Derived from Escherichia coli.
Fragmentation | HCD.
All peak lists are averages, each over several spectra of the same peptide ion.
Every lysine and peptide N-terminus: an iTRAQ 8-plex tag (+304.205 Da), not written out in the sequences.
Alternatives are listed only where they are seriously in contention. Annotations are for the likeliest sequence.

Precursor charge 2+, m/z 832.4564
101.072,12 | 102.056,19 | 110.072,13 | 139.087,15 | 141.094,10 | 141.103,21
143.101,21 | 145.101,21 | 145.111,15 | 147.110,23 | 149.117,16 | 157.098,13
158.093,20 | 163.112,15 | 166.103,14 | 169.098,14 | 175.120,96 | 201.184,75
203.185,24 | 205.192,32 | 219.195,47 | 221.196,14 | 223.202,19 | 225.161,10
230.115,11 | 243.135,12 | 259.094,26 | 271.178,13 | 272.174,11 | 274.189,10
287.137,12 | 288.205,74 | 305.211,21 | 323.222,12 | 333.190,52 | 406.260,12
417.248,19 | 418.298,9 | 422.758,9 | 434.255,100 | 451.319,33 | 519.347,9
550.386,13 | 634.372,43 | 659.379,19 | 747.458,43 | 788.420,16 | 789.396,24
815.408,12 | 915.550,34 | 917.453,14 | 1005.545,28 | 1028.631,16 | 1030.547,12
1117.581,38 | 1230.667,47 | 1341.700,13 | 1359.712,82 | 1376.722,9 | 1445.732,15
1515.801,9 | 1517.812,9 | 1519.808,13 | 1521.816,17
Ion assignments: y1 175.120; y2 288.205; y3 417.248; y5 659.379; y6 788.420; y8 1030.547; y9 1117.581; y10 1230.667; b1 434.255; b3 634.372; b4 747.458; b6 1005.545; b9 1376.722; y1-NH3 158.093; y2-NH3 271.178; a1 406.260; a2 519.347; imm. E 102.056; cleaved tag 305.211
Hits:
#1 ELSLEEIEEIR [0.99]
Mods: only the fixed ones; Elemental formula: C65[13C]7H122N17[15N]O26; Explained intensity: 41%; Bonds covered: 9 of 10; Protein match: tRNA hydroxylation protein P (trhP, P76403); Protein positions: 143-153